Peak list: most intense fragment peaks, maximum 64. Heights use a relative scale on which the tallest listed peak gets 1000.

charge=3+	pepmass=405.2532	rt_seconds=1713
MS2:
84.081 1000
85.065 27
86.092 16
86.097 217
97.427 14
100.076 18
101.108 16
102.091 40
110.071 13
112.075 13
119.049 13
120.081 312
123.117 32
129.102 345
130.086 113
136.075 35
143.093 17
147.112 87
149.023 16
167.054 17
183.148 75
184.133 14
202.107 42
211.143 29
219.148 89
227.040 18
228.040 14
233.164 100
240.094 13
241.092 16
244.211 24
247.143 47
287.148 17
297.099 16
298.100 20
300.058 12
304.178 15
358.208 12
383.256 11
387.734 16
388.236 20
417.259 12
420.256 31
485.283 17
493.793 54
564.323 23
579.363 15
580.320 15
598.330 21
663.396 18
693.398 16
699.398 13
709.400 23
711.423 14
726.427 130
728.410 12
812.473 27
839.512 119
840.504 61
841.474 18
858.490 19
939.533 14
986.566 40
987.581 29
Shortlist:
1) KVFIFRYLK (prob. 99%)
Modifications: none | Monoisotopic mass: 1212.7383 Da | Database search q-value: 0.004 | Source protein: Protein MMS22-like (MMS22L, Q6ZRQ5) | Protein positions: 138-146 | Taxon: Homo sapiens | Residues the ladder does not order: K1-V2, R6-L8
Identified fragments:
147.11 y1
579.36 y4
726.43 y5
839.51 y6
420.26 y6(2+)
493.79 y7(2+)
129.10 y1-H2O
130.09 y1-NH3
709.40 y5-NH3
485.28 y7-NH3(2+)
211.14 b2-NH3
358.21 b3-NH3
387.73 b6-NH3(2+)
101.11 a1
417.26 int. IFR
564.32 int. FIFR
580.32 int. IFRY
84.08 K-NH3 immonium
86.10 L/I immonium
120.08 F immonium
136.08 Y immonium

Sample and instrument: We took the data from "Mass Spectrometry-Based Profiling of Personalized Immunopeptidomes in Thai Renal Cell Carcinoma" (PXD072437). Source species: Homo sapiens. The sample: material: kidney tumour tissue; clinical group: renal cell carcinoma; extract: HLA class I immunopeptides (W6/32 immunoprecipitation); fraction: 6. Proteolytic digestion was not part of the sample preparation. Instrument used: Q Exactive HF.